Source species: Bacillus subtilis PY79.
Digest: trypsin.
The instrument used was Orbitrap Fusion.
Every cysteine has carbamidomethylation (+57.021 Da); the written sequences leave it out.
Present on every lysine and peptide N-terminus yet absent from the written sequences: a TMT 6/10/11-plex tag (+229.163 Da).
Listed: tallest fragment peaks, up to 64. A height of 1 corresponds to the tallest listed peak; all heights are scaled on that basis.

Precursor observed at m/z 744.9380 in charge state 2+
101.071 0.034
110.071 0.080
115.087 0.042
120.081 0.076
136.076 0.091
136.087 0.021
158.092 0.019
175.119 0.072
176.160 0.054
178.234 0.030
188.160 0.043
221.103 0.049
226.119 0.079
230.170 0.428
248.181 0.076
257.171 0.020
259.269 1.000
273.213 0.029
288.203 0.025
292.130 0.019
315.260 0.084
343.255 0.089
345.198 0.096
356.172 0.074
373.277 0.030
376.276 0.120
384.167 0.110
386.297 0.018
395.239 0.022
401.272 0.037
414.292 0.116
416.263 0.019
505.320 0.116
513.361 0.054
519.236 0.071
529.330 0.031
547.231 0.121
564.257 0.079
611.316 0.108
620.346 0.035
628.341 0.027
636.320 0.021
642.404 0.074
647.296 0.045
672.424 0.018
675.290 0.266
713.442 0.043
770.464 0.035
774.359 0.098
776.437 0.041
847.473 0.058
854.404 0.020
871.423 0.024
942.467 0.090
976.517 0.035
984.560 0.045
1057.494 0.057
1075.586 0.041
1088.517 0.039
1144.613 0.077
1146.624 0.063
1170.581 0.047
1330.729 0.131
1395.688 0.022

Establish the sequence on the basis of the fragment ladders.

Converting the precursor at m/z 744.9380 (2+) to neutral mass gives 1487.861 Da.

The y-ion series, read from the C-terminus, with a start of 19.018 (water plus a proton):
y1 376.276: +357.258 = K(+229.16)
y2 505.320: +129.044 = E
y3 620.346: +115.026 = D
y(n) 776.437: +156.091 = a gap consistent with R, or G + V
y(n) 847.473: +71.036 = A
y(n) 976.517: +129.044 = E
y(n) 1075.586: +99.069 = V
y(n) 1146.624: +71.038 = A
Remainder from the last y ion to MH+: 342.24 = L/I with the terminal +229.16

Reading the b ions from the N-terminus, with a proton (1.007) as the start:
b1 343.255: +342.248 = L/I with the terminal +229.16
b2 414.292: +71.037 = A
b3 513.361: +99.069 = V
b4 642.404: +129.043 = E
b5 713.442: +71.038 = A
b6 770.464: +57.022 = G
b8 984.560: +214.096 = a gap consistent with D + V
Subtract the last b ion from the whole peptide (MH+, less water): 486.30 = a gap consistent with E + K(+229.16)

The complement of y 620.346 lies 99.07 from b 770.464: V

The match is IAVEAGVDEK (calculated mass 1487.860 Da). The steps do not tell L from I, so the letters chosen there are not shown by the ladders.

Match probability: 0.99
Fragment ions: 230.170: whole tag, 315.260: a1, 343.255: b1, 376.276: y1, 386.297: a2, 414.292: b2, 505.320: y2, 513.361: b3, 620.346: y3, 642.404: b4, 713.442: b5, 770.464: b6, 776.437: y5, 847.473: y6, 976.517: y7, 984.560: b8, 1075.586: y8, 1146.624: y9